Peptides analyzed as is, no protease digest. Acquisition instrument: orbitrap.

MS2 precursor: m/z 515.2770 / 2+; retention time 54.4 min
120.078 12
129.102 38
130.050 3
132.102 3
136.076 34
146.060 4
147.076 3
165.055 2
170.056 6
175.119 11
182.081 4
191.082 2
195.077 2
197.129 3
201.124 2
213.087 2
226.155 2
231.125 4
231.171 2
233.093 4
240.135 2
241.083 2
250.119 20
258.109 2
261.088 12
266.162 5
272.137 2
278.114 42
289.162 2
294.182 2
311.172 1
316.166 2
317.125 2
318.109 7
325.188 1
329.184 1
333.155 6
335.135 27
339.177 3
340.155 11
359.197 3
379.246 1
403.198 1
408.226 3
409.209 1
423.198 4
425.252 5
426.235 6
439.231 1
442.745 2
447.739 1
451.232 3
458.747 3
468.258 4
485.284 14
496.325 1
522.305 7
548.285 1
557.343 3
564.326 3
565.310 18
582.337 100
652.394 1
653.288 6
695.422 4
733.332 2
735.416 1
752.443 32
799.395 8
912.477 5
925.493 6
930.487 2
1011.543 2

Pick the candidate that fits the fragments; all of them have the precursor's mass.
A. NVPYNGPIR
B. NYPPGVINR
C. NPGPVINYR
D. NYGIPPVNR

Choose D, NYGIPPVNR.

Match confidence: 99%
Fragment annotation: 136.076 imm Y; 175.119 y1; 197.129 internal PV; 250.119 a2; 261.088 b2-17; 272.137 y2-17; 278.114 b2; 289.162 y2; 294.182 internal PPV; 311.172 internal PVN; 317.125 b3-18; 318.109 b3-17; 335.135 b3; 408.226 internal PPVN; 468.258 y4-17; 485.284 y4; 565.310 y5-17; 582.337 y5; 695.422 y6; 735.416 y7-17; 752.443 y7